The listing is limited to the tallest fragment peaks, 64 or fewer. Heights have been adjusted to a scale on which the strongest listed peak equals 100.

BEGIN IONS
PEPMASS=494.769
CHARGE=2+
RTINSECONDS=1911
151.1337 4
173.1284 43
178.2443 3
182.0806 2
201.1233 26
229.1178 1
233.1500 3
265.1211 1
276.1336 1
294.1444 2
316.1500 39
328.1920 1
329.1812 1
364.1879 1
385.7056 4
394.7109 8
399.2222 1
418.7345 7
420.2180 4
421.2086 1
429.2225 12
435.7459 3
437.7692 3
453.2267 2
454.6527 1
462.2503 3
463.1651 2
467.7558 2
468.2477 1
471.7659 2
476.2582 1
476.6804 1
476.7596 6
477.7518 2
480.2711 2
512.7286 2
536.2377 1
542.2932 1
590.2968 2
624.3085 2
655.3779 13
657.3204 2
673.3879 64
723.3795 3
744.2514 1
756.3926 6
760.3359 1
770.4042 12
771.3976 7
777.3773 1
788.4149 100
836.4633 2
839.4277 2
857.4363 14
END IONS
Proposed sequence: SLDPKTNTL
Reliability: confident
Other contenders: none found
Molecular formula: C42H73N11O16
Cleavages seen: 4 of 8
Species: Homo sapiens
What each peak is: 173.13: a2, 201.12: b2, 229.12: int(LD), 233.15: y2, 316.15: b3, 328.19: y6-H2O^2+, 329.18: y3-H2O, 385.71: y7-H2O^2+, 394.71: y7^2+, 420.22: b8-H2O^2+, 429.22: b8^2+, 542.29: int(PKTNT), 655.38: y6-H2O, 673.39: y6, 756.39: b7, 770.40: y7-H2O, 788.41: y7, 839.43: b8-H2O, 857.44: b8

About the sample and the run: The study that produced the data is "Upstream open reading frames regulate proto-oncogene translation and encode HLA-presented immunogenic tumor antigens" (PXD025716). The specimen is from Homo sapiens. Experimental condition: material: CD34-enriched hematopoietic progenitor cells from mobilized blood; clinical group: benign (no hematological malignancy); extract: HLA class I peptides (W6/32 immunoaffinity); method: nano-LC-MS/MS, Orbitrap Fusion Lumos, CID, positive. Digestion: none; peptides measured without protease treatment. MS2 fragmentation method: CID.